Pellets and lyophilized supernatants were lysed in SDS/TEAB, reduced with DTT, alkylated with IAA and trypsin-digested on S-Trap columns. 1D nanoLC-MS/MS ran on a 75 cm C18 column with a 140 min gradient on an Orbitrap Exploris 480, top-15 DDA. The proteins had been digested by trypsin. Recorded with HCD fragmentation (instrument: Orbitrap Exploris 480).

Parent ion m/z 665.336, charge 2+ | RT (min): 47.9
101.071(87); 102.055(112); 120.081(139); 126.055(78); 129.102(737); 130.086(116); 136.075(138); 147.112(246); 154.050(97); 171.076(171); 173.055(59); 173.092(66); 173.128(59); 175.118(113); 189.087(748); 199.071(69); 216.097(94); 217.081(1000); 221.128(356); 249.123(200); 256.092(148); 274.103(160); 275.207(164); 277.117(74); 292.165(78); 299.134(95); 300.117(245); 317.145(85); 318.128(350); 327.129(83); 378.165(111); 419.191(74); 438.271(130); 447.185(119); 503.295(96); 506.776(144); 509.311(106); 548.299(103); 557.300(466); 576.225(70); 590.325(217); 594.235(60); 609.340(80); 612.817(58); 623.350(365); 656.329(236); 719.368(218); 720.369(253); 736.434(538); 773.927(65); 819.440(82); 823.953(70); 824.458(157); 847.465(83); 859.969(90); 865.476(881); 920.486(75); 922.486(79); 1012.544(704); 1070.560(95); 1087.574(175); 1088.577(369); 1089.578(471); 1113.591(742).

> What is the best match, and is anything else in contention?
* SETFEINAYKK (prob. 0.99)

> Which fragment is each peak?
- 102.055: Imm-E
- 120.081: Imm-F
- 129.102: y1-H2O
- 130.086: y1-NH3
- 136.075: Imm-Y
- 147.112: y1
- 189.087: a2
- 199.071: b2-H2O
- 217.081: b2
- 221.128: int. TF-CO
- 249.123: int. TF
- 275.207: y2
- 277.117: int. FE
- 292.165: int. YK
- 300.117: b3-H2O
- 318.128: b3
- 378.165: int. ETF
- 438.271: y3
- 447.185: b4-H2O
- 506.776: y8^2
- 509.311: y4
- 548.299: y9-H2O^2
- 557.300: y9^2
- 576.225: b5-H2O
- 594.235: b5
- 612.817: y10-H2O^2
- 623.350: y5
- 656.329: precursor-H2O^2
- 736.434: y6
- 847.465: y7-H2O
- 865.476: y7
- 1012.544: y8
- 1113.591: y9